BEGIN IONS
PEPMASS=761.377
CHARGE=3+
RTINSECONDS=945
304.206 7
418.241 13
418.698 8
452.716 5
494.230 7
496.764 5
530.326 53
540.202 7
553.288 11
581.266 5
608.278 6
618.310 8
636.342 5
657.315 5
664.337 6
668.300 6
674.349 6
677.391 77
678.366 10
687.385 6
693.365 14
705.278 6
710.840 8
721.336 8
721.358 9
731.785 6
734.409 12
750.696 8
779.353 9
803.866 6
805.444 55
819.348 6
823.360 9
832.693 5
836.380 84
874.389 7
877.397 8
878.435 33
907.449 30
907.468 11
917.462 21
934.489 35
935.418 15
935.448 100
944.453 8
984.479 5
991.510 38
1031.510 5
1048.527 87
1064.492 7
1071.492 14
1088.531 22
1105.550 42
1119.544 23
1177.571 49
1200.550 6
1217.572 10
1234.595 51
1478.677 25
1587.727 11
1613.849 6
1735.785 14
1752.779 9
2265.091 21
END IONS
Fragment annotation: 418.241 y3; 1105.550 y9; 553.288 y9++; 710.840 y12++; 1048.527 b10; 1177.571 b11; 1234.595 b12; 1088.531 y9-NH3; 1031.510 b10-NH3; 1217.572 b12-NH3
Best match: GKLFDSTIADEGTWTLEDRK (very likely)
Elemental formula: C100H156N26O35 | Intensity explained: 25% | Protein: NudC domain-containing protein 2 (Nudcd2, Q9CQ48) | Protein positions: 64-83 | Taxon: Mus musculus | Precursor neutral mass: 2281.109 Da

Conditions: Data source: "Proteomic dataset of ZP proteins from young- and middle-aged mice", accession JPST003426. Sample species: Mus musculus. The sample: material: zona pellucida from MII oocytes. Peptides were generated by digestion with trypsin.